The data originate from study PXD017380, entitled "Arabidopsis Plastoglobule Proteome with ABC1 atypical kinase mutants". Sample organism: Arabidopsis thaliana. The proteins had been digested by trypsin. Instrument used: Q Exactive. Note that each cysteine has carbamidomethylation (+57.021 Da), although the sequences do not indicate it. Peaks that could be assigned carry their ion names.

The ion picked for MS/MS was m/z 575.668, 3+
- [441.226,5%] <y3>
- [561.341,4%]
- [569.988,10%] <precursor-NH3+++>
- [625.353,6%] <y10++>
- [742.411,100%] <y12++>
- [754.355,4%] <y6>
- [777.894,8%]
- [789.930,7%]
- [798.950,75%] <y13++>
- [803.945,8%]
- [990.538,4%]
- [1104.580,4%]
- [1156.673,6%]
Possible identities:
1. KLAYLIRLPTDEHR: 0.90
Mods: none | Formula: C78H129N23O21 | Theoretical neutral mass: 1723.9733 Da | Explained intensity: 83% | Backbone bonds with an ion: 5 of 13